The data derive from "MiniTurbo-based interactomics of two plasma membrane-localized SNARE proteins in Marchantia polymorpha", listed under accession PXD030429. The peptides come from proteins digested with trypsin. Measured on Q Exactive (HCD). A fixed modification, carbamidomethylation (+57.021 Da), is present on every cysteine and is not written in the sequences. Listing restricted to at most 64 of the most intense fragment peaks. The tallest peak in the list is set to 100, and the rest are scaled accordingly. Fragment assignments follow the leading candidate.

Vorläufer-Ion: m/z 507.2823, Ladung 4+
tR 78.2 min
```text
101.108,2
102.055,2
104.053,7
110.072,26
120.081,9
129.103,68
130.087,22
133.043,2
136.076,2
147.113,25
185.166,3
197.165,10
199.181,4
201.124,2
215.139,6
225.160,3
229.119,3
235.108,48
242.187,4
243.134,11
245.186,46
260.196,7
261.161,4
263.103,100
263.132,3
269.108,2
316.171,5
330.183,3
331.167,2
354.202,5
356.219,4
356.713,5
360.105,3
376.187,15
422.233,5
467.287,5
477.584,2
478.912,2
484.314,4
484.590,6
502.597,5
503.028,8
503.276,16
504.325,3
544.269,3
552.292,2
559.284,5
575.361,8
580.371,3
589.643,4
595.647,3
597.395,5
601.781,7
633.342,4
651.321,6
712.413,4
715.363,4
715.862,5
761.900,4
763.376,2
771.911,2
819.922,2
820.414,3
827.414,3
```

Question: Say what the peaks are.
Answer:
- 147.11: y1
- 260.20: y2
- 504.33: y4
- 575.36: y5
- 712.41: y6
- 356.71: y6(2+)
- 422.23: y7(2+)
- 544.27: y9(2+)
- 601.78: y10(2+)
- 651.32: y11(2+)
- 715.36: y12(2+)
- 771.91: y13(2+)
- 595.65: y15(3+)
- 633.34: y16(3+)
- 242.19: b2
- 484.31: b4
- 597.40: b5
- 484.59: b12(3+)
- 761.90: b13(2+)
- 827.41: b14(2+)
- 589.64: b15(3+)
- 129.10: y1-H2O
- 130.09: y1-NH3
- 819.92: y14-NH3(2+)
- 225.16: b2-NH3
- 354.20: b3-NH3
- 467.29: b4-NH3
- 580.37: b5-NH3
- 101.11: a1
- 503.03: precursor-NH3(4+)
- 316.17: AML internal
- 356.22: LEI internal
- 360.11: DDE internal
- 102.06: immonium E
- 104.05: immonium M
- 110.07: immonium H
- 503.28: precursor-NH3(4+) M+1
- 715.86: y12(2+) M+1

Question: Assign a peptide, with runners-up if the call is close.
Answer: KLEIIKVDDEMHAMLIK
Confidence in the match: 0.99

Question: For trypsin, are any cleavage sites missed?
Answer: The missed-cleavage count is 2, with no cut after K1 and K6.

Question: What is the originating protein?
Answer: Large ribosomal subunit protein uL3c (AXG93_4491s1200, A0A176WQE3), residues 320 to 336 (shared; other genes: 1).

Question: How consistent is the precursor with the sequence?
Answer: The calculated m/z comes out at 507.2823, for an error of -0.1 ppm.